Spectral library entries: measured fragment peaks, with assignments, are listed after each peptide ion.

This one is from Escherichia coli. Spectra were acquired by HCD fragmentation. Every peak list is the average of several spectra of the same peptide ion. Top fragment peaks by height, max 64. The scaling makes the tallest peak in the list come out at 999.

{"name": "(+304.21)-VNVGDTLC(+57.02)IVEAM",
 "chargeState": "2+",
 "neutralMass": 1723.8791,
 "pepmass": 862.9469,
 "peakList": [[133.044, 999, "Imm-C(cam)"], [1163.605, 878, "b8"], [150.059, 866, "y1"], [1072.596, 817], [1003.574, 730, "b7"], [890.489, 707, "b6"], [404.280, 680, "b1"], [445.749, 646], [789.442, 574, "b5"], [617.393, 505, "b3"], [229.119, 489, "internal-VE"], [518.323, 472, "b2"], [246.128, 358, "internal-LC(+57.02)-CO"], [493.286, 328], [872.479, 316, "b6-H2O"], [221.096, 305, "y2"], [274.124, 275, "internal-LC(+57.02)"], [436.743, 263], [520.762, 250], [536.802, 248], [201.184, 242], [1276.689, 227, "b9"], [219.194, 224], [185.166, 222, "internal-IV-CO"], [104.054, 207, "Imm-M"], [201.124, 207, "internal-VE-CO"], [305.211, 203, "tag ion"], [213.161, 183, "internal-IV"], [166.102, 178], [527.797, 173], [173.093, 171, "internal-EA-CO"], [674.413, 167, "b4"], [102.056, 162, "Imm-E"], [133.033, 156], [1135.605, 155, "a8"], [284.161, 154], [985.562, 154, "b7-H2O"], [201.088, 148, "internal-EA"], [451.318, 148], [502.293, 138], [155.082, 138], [183.114, 128], [147.109, 126], [183.077, 124, "internal-EA-H2O"], [175.120, 120], [145.101, 118], [136.076, 117], [300.157, 114, "internal-VEA"], [143.100, 110], [261.100, 103], [434.257, 99], [259.094, 95], [149.117, 91], [373.191, 90, "internal-C(+57.02)IV"], [589.396, 90, "a3"], [479.286, 90], [110.072, 88], [1185.681, 84], [1146.579, 75, "b8-NH3"], [163.099, 75], [309.199, 71], [846.467, 70], [203.185, 70], [141.103, 69]]}
Match confidence: confident

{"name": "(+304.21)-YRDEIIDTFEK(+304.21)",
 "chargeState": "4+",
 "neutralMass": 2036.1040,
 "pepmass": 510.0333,
 "peakList": [[174.133, 999], [451.320, 285, "y1"], [605.328, 280, "b7 2+"], [161.112, 243], [166.103, 196], [201.185, 189], [434.730, 168, "b4 2+"], [219.195, 146], [102.056, 107, "Imm-E"], [491.271, 105, "b5 2+"], [110.073, 105], [580.362, 104, "y2"], [153.109, 90], [305.211, 86, "tag ion"], [236.145, 80], [205.193, 71], [163.099, 70], [440.280, 70, "a1"], [147.110, 68], [175.120, 66], [143.101, 64], [187.091, 64], [547.819, 61, "b6 2+"], [504.310, 60], [136.077, 59, "Imm-Y"], [104.054, 59], [646.854, 57, "b8-H2O 2+"], [336.209, 56], [103.055, 56], [132.085, 54], [145.101, 53], [323.223, 53], [259.095, 53], [617.394, 50], [376.249, 50], [165.120, 49], [203.185, 49], [305.168, 49], [452.330, 47, "y1 isotope"], [221.196, 46], [139.088, 46], [422.229, 44], [223.203, 43], [163.113, 42], [562.352, 42, "y2-H2O"], [418.296, 41], [656.353, 41], [362.234, 41], [129.103, 41], [647.348, 38, "b8-H2O 2+ isotope"], [145.111, 38], [477.275, 37], [1209.638, 37, "b7"], [162.096, 36], [420.731, 36], [101.072, 34], [149.118, 34], [518.323, 34], [370.208, 33, "b3 2+"], [141.104, 33], [981.528, 33, "b5"], [159.093, 31], [548.371, 31], [157.098, 30]]}
Match confidence: confident

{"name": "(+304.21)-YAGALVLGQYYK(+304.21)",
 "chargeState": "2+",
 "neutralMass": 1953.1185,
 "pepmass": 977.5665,
 "peakList": [[201.185, 999], [468.277, 891, "b1"], [780.459, 678, "b5"], [219.195, 663], [451.319, 640, "y1"], [667.375, 598, "b4"], [214.099, 581], [879.531, 576, "b6"], [145.102, 432], [305.212, 420, "tag ion"], [539.316, 420, "b2"], [205.192, 416], [136.077, 392, "Imm-Y"], [147.110, 390], [143.101, 371], [1649.924, 358], [139.088, 347], [203.186, 334], [440.280, 312, "a1"], [376.250, 287], [596.338, 277, "b3"], [223.203, 274], [614.384, 264, "y2"], [149.118, 263], [145.111, 255], [962.530, 244, "y5"], [992.613, 233, "b7"], [141.094, 232], [1075.609, 232, "y6"], [221.196, 226], [777.453, 197, "y3"], [163.112, 194], [110.073, 185], [166.103, 179], [865.474, 178], [175.121, 169], [1651.897, 168], [639.376, 164, "a4"], [252.078, 156], [418.297, 148], [141.104, 144], [161.112, 138], [1177.687, 128, "b9"], [1487.844, 125, "y11 isotope"], [1314.695, 125], [323.223, 122], [157.098, 119], [1486.860, 117, "y11"], [159.105, 115], [1415.793, 113], [304.228, 112], [764.447, 109], [165.119, 109], [259.095, 107], [101.072, 102, "Imm-Q"], [1315.679, 96], [143.111, 95], [511.320, 91, "a2"], [299.174, 90, "internal-LGQ"], [233.133, 90], [1174.681, 90, "y7"], [640.370, 88, "a4 isotope"], [163.099, 88], [752.469, 85, "a5"]]}
Match confidence: confident

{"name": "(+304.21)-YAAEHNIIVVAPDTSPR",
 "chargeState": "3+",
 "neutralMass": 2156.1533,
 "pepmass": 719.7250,
 "peakList": [[495.751, 999, "b6 2+"], [110.072, 798, "Imm-H"], [438.730, 449, "b5 2+"], [201.184, 407], [739.392, 342, "b4"], [1136.568, 337], [552.295, 309, "b7 2+"], [219.194, 291], [941.510, 283, "y9"], [460.253, 270, "y4"], [166.102, 258], [842.440, 206, "y8"], [1054.594, 205, "y10"], [305.211, 198, "tag ion"], [672.334, 162, "y6"], [205.191, 155], [163.098, 151], [451.316, 141], [538.295, 138], [143.101, 137], [743.371, 131, "y7"], [175.120, 129, "y1"], [323.221, 126], [255.146, 126, "y2-NH3"], [145.100, 123], [223.202, 123], [541.347, 115], [141.103, 112, "internal-AP-CO"], [147.109, 112], [203.184, 112], [149.117, 110], [139.088, 102], [1222.587, 102], [418.294, 100], [539.312, 100, "b2"], [481.754, 89], [1296.673, 83], [468.276, 79, "b1"], [1008.469, 77], [221.197, 77], [145.111, 73], [610.349, 73, "b3"], [165.118, 72], [404.279, 71], [169.098, 71, "internal-AP"], [608.837, 71, "b8 2+"], [424.733, 70], [159.105, 70], [420.746, 70], [252.110, 69, "internal-HN"], [141.094, 69], [160.088, 67], [162.096, 64], [1298.675, 64], [495.254, 63], [161.111, 62], [272.172, 60, "y2"], [156.102, 60], [157.098, 58], [163.112, 56], [1300.680, 55], [529.782, 52], [950.482, 52], [840.487, 50]]}
Match confidence: confident